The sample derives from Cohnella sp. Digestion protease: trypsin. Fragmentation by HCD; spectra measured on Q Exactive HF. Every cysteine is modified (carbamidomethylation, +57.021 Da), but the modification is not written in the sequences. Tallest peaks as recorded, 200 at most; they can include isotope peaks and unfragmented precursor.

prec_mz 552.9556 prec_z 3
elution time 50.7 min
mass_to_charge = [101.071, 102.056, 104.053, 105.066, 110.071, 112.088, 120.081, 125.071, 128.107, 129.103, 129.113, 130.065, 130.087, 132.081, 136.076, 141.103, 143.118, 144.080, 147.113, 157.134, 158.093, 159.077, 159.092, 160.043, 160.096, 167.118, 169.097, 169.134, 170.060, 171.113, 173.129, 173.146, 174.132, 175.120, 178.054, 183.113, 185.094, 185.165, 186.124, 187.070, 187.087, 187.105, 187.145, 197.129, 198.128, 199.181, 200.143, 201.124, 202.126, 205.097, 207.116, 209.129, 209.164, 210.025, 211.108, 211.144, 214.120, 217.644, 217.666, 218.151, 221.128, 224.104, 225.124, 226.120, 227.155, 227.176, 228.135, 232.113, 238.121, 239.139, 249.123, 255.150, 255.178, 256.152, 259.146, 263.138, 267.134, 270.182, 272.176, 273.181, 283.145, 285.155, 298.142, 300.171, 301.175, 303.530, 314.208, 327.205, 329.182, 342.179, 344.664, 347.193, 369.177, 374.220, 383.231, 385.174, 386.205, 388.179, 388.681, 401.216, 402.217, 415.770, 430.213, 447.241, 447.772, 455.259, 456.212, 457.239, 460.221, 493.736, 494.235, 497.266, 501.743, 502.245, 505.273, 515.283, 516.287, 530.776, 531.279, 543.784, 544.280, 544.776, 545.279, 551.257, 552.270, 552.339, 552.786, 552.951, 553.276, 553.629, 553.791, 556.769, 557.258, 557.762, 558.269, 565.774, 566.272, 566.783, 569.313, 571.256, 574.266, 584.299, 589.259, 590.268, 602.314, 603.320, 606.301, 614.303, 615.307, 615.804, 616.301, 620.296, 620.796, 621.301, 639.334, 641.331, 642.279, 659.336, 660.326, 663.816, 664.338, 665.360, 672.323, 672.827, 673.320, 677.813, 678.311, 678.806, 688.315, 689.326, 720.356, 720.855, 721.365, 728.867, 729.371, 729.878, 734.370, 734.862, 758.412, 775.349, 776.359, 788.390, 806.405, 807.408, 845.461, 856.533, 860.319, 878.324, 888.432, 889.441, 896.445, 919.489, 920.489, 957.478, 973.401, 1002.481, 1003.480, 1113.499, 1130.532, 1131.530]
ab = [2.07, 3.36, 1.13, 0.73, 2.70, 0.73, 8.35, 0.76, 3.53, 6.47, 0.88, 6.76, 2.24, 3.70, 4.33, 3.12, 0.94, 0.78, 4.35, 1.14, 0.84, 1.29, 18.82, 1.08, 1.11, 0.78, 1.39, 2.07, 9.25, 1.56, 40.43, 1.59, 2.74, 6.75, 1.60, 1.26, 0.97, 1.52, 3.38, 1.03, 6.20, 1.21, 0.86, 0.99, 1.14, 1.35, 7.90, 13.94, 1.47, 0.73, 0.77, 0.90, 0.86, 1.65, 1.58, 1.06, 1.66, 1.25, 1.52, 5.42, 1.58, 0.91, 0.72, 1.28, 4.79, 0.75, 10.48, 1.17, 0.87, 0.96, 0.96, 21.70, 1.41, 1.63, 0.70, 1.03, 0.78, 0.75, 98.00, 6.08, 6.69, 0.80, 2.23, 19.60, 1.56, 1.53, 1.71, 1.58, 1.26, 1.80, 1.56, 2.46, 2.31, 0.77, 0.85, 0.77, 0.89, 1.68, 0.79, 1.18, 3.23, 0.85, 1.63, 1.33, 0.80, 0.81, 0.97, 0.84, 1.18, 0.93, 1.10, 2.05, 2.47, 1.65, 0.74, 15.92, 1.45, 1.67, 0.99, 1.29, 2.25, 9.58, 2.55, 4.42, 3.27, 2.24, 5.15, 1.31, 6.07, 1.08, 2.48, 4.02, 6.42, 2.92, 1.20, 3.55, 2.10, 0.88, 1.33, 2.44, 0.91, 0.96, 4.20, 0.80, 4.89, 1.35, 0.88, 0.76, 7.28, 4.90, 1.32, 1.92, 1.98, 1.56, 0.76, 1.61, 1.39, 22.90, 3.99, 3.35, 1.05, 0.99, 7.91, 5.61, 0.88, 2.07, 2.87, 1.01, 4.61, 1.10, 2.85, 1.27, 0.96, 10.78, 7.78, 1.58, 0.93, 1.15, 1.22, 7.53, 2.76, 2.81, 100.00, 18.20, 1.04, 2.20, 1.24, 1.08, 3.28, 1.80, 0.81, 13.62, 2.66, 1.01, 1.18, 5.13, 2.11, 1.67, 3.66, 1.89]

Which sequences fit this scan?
{"SILNVQNLSHGFGDR": "99%"}

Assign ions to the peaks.
Q immonium 101.071
H immonium 110.071
R-NH3 immonium 112.088
F immonium 120.081
R immonium 129.113
y1-NH3 158.093
a2 173.129
a2 isotope 174.132
y1 175.120
b2-H2O 183.113
b2 201.124
b2 isotope 202.126
b3 314.208
internal-LNV 327.205
internal-NVQ 342.179
y6++ 344.664
y7++ 388.179
y7++ isotope 388.681
internal-LNVQ 455.259
y4 494.235
y9++ 501.743
y9++ isotope 502.245
y5 551.257
precursor+++ 552.951
y10-H2O++ 556.769
y10-NH3++ 557.258
y10-NH3++ isotope 557.762
y10-NH3++ 2nd isotope 558.269
y10++ 565.774
y10++ isotope 566.272
y11-H2O++ 606.301
y11++ 615.307
y11++ isotope 615.804
y11++ 2nd isotope 616.301
y12-NH3++ 663.816
y12++ 672.323
y12++ isotope 672.827
y6 688.315
y13-NH3++ 720.356
y13-NH3++ isotope 720.855
y13++ 728.867
y13++ isotope 729.371
y13++ 2nd isotope 729.878
y7 775.349
y7 isotope 776.359
y8 888.432
y8 isotope 889.441
y9 1002.481
y9 isotope 1003.480
y10-NH3 1113.499
y10 1130.532
y10 isotope 1131.530